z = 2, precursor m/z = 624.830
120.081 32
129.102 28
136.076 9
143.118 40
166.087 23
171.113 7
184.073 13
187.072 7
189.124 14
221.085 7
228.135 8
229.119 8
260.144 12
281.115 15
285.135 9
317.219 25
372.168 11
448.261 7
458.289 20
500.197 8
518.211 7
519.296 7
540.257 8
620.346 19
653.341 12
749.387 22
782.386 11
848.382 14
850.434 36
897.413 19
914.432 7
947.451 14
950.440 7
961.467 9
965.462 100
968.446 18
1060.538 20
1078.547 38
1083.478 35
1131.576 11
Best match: GLIDTETAMKAV
Assignment confidence: 99%
PTMs: none
Elemental formula: C53H93N13O19S
Bond coverage: 10 of 11
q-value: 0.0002
Measured neutral mass: 1247.645 Da
Residues whose order the peaks leave open: G1-L2
Ion assignments:
143.118 → a2+
171.113 → b2+
189.124 → y2+
229.119 → int(ID)
260.144 → int(MK)
317.219 → y3+
448.261 → y4+
519.296 → y5+
620.346 → y6+
749.387 → y7+
850.434 → y8+
914.432 → b9-H2O+
947.451 → y9-H2O+
965.462 → y9+
1060.538 → b10+
1078.547 → y10+
1131.576 → b11+
Further peaks fit a co-eluting peptide: FHSPALEDADF (2+, m/z 624.78): y1+ 166.087, y2+ 281.115, b2+ 285.135, b3+ 372.168, b5+ 540.257, b6+ 653.341, b7+ 782.386, b8+ 897.413, b9+ 968.446, b10+ 1083.478

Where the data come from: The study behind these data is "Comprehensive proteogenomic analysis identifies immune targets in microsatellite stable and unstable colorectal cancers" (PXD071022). The sample is from Homo sapiens. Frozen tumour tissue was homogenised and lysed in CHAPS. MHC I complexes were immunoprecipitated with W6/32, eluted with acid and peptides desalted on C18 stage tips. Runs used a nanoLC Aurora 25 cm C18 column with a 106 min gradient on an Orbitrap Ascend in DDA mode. Experimental condition: material: primary tumor tissue (colon); clinical group: colorectal adenocarcinoma; extract: HLA class I peptides (W6/32 immunoprecipitation). No protease step here; the peptides were measured undigested. The spectra were recorded on Orbitrap Ascend.